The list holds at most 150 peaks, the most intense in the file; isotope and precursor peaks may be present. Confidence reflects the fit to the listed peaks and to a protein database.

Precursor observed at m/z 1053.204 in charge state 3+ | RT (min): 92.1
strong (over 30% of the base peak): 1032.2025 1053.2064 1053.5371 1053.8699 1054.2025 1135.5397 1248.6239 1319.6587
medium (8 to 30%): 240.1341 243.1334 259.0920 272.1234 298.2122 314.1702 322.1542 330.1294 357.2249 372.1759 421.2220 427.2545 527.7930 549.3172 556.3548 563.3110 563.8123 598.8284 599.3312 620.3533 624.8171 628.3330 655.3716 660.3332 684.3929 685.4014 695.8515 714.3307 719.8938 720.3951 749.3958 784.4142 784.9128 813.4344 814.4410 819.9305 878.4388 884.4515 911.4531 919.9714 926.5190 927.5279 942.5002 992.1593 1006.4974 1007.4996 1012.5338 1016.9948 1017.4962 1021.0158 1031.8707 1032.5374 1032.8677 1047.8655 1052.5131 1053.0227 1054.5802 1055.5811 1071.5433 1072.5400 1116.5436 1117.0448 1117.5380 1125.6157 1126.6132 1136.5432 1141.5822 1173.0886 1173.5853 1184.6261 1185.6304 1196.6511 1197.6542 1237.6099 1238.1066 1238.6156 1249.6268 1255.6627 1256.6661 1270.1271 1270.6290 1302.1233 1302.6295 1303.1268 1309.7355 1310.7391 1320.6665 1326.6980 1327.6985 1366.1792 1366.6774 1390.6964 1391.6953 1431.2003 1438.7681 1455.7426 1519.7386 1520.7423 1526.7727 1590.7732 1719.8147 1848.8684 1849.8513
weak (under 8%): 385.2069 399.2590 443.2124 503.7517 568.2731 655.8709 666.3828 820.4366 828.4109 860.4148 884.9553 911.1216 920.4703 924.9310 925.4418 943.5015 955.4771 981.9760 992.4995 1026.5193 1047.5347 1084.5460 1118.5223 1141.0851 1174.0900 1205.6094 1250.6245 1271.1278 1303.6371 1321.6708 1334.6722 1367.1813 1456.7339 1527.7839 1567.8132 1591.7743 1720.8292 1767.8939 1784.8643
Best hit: LALEKEELQAALEEAEAALEQEEAKVM(ox)R 0.99
Mods: oxidation on M27
Molecular formula: C134H225N35O50S
Calculated monoisotopic mass: 3156.5860 Da
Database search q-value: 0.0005
Protein match: Myosin heavy chain isoform C (MYH, G4V4Y8)
Location: 1533-1560
Fragment annotation: 322.1542 y(2); 421.2220 y(3); 549.3172 y(4); 620.3533 y(5); 749.3958 y(6); 878.4388 y(7); 1006.4974 y(8); 503.7517 y(8)²⁺; 1135.5397 y(9); 568.2731 y(9)²⁺; 1248.6239 y(10); 624.8171 y(10)²⁺; 1319.6587 y(11); 660.3332 y(11)²⁺; 1390.6964 y(12); 695.8515 y(12)²⁺; 1519.7386 y(13); 1590.7732 y(14); 1719.8147 y(15); 860.4148 y(15)²⁺; 1848.8684 y(16); 924.9310 y(16)²⁺; 1016.9948 y(18)²⁺; 1116.5436 y(20)²⁺; 1173.0886 y(21)²⁺; 1237.6099 y(22)²⁺; 1302.1233 y(23)²⁺; 1366.1792 y(24)²⁺; 298.2122 b(3); 427.2545 b(4); 684.3929 b(6); 813.4344 b(7); 926.5190 b(8); 527.7930 b(9)²⁺; 1125.6157 b(10); 563.3110 b(10)²⁺; 1196.6511 b(11); 598.8284 b(11)²⁺; 1309.7355 b(12); 655.3716 b(12)²⁺; 1438.7681 b(13); 719.8938 b(13)²⁺; 1567.8132 b(14); 784.4142 b(14)²⁺; 819.9305 b(15)²⁺; 1767.8939 b(16); 884.4515 b(16)²⁺; 919.9714 b(17)²⁺; 357.2249 y(3)-CH4SO; 556.3548 y(5)-CH4SO; 685.4014 y(6)-CH4SO; 814.4410 y(7)-CH4SO; 942.5002 y(8)-CH4SO; 1071.5433 y(9)-CH4SO; 1118.5223 y(9)-NH3; 1184.6261 y(10)-CH4SO; 1255.6627 y(11)-CH4SO; 628.3330 y(11)-CH4SO²⁺; 1326.6980 y(12)-CH4SO; 1455.7426 y(13)-CH4SO; 1526.7727 y(14)-CH4SO; 828.4109 y(15)-CH4SO²⁺; 1784.8643 y(16)-CH4SO; 1084.5460 y(20)-CH4SO²⁺; 1141.0851 y(21)-CH4SO²⁺; 1205.6094 y(22)-CH4SO²⁺; 1270.1271 y(23)-CH4SO²⁺; 666.3828 b(6)-H2O; 911.4531 b(17)-NH3²⁺; 399.2590 a(4); 1031.8707 p-CH4SO³⁺; 1053.2064 p³⁺; 243.1334 internal-LE; 259.0920 internal-EE; 272.1234 internal-AEA; 314.1702 internal-ALE; 330.1294 internal-EEA; 372.1759 internal-EEL; 385.2069 internal-AALE; 443.2124 internal-ALEE; 563.8123 b(10)²⁺ isotope; 599.3312 b(11)²⁺ isotope; 655.8709 b(12)²⁺ isotope; 720.3951 b(13)²⁺ isotope; 784.9128 b(14)²⁺ isotope; 820.4366 b(15)²⁺ isotope; 884.9553 b(16)²⁺ isotope; 920.4703 b(17)²⁺ isotope; 927.5279 b(8) isotope; 943.5015 y(8)-CH4SO isotope; 1007.4996 y(8) isotope; 1017.4962 y(18)²⁺ isotope; 1032.2025 p-CH4SO³⁺ isotope; 1032.5374 p-CH4SO³⁺ 2nd isotope; 1032.8677 p-CH4SO³⁺ 3rd isotope; 1053.5371 p³⁺ isotope; 1053.8699 p³⁺ 2nd isotope; 1054.2025 p³⁺ 3rd isotope; 1072.5400 y(9)-CH4SO isotope; 1117.0448 y(20)²⁺ isotope; 1117.5380 y(20)²⁺ 2nd isotope; 1126.6132 b(10) isotope; 1136.5432 y(9) isotope; 1141.5822 y(21)-CH4SO²⁺ isotope; 1173.5853 y(21)²⁺ isotope; 1174.0900 y(21)²⁺ 2nd isotope; 1185.6304 y(10)-CH4SO isotope; 1197.6542 b(11) isotope; 1238.1066 y(22)²⁺ isotope; 1238.6156 y(22)²⁺ 2nd isotope; 1249.6268 y(10) isotope; 1250.6245 y(10) 2nd isotope; 1256.6661 y(11)-CH4SO isotope; 1270.6290 y(23)-CH4SO²⁺ isotope; 1271.1278 y(23)-CH4SO²⁺ 2nd isotope; 1302.6295 y(23)²⁺ isotope; 1303.1268 y(23)²⁺ 2nd isotope; 1303.6371 y(23)²⁺ 3rd isotope; 1310.7391 b(12) isotope; 1320.6665 y(11) isotope; 1321.6708 y(11) 2nd isotope; 1327.6985 y(12)-CH4SO isotope; 1366.6774 y(24)²⁺ isotope; 1367.1813 y(24)²⁺ 2nd isotope; 1391.6953 y(12) isotope; 1456.7339 y(13)-CH4SO isotope; 1520.7423 y(13) isotope; 1527.7839 y(14)-CH4SO isotope; 1591.7743 y(14) isotope; 1720.8292 y(15) isotope

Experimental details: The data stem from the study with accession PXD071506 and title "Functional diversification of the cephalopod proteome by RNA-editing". The study covers Homo sapiens and Doryteuthis pealeii. The sample was digested using trypsin. Instrument: Orbitrap Exploris 480; fragmentation: HCD.